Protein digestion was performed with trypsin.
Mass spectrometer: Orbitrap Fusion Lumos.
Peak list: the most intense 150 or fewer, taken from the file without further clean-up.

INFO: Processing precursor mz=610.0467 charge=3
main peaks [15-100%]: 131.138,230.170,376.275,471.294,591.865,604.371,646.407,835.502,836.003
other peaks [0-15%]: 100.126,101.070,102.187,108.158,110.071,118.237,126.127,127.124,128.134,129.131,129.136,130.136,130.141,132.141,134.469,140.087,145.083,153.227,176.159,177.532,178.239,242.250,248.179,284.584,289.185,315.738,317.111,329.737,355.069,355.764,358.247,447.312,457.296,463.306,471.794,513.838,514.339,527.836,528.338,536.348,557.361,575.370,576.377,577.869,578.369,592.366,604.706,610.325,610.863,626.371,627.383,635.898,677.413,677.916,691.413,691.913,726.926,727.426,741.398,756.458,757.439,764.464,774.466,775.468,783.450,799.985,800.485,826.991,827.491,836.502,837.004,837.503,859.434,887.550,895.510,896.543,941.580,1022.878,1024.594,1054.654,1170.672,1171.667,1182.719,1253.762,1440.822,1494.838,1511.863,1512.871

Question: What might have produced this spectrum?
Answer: [TMT6plex]-AK[TMT6plex]GPELQAQAK[TMT6plex]
Estimated confidence: 0.99
Other candidates: none

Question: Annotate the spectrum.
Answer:
y1: 376.275
y2: 447.312
y3: 575.370
y4: 646.407
y5: 774.466
y6: 887.550
y9: 1170.672
y10^2+: 764.464
b2^2+: 329.737
b3^2+: 358.247
b5: 941.580
b5^2+: 471.294
b6^2+: 527.836
b7: 1182.719
b7^2+: 591.865
b8: 1253.762
b8^2+: 627.383
b9^2+: 691.413
b10^2+: 726.926
y3-18: 557.361
y5-17: 757.439
precursor-17^3+: 604.371
imm. Q: 101.070
intact tag: 230.170
reporter: 126.127
reporter: 127.124
reporter: 128.134
reporter: 129.131
reporter: 129.136
reporter: 130.136
reporter: 130.141
reporter: 131.138
reporter iso1: 132.141
b5^2+ iso1: 471.794
b6^2+ iso1: 528.338
y3 iso1: 576.377
b7^2+ iso1: 592.366
precursor-17^3+ iso1: 604.706
b9^2+ iso1: 691.913
b10^2+ iso1: 727.426
y5 iso1: 775.468
y9 iso1: 1171.667

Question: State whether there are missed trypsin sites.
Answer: The missed-cleavage count is 1, with no cut after K2.

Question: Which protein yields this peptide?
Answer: Apolipoprotein A-II (APOA2, A0ABI7XX38), residues 52 to 62.

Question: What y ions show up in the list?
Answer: y1, y2, y3, y4, y5, y6, y9 and y10.